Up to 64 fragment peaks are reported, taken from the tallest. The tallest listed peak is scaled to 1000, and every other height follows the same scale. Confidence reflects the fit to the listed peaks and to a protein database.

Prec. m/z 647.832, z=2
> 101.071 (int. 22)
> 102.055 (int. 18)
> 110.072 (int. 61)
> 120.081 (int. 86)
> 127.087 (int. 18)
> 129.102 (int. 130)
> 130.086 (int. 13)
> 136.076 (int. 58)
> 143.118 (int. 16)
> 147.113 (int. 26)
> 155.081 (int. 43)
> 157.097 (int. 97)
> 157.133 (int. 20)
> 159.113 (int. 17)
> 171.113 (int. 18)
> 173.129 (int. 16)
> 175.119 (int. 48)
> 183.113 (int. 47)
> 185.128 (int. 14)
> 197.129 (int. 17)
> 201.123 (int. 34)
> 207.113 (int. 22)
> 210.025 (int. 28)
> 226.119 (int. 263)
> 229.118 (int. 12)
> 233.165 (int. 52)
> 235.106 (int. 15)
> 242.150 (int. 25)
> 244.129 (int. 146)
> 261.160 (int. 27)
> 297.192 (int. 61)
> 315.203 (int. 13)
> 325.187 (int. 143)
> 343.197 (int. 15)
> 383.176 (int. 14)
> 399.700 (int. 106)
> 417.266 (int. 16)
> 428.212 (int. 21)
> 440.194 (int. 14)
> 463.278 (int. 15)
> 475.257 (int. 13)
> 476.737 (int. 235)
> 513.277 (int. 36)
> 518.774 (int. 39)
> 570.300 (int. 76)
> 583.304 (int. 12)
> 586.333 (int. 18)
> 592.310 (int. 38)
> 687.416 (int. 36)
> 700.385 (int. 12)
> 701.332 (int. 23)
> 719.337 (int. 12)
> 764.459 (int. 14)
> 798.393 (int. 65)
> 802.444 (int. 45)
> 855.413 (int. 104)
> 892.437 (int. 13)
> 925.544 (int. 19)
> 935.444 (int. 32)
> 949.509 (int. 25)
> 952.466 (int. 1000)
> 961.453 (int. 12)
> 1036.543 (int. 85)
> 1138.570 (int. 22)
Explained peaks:
127.09 int(PG-CO)
129.10 a1
155.08 int(PG)
157.10 b1
175.12 y1
197.13 int(VP)
226.12 b2-H2O
244.13 b2
315.20 a3
325.19 b3-H2O
343.20 b3
383.18 int(PGPM)
399.70 y8++
428.21 y9++
440.19 int(PGPMG)
476.74 y10++
513.28 y5
570.30 y6
798.39 y8
855.41 y9
935.44 y10-NH3
952.47 y10
1138.57 y12
Proposed peptide: [+43.0058]-ISVPGPMGPSGPR
Posterior probability: 99%
Mods: carbamylation on the N-terminus | Elemental formula: C55H91N17O17S | Calculated monoisotopic mass: 1293.6500 Da | Matched intensity: 70% | Cleavages seen: 8 of 12 | Organism: Homo sapiens | Neutral mass: 1293.649 Da | Order taken from the database: P6-M7, P9-P12

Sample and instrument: This one is from Homo sapiens. The sample: material: lung tissue; clinical group: adjacent non-malignant lung tissue; method: nanoLC-MS/MS, Q Exactive Plus, data-dependent, label-free. The spectra were recorded with HCD fragmentation.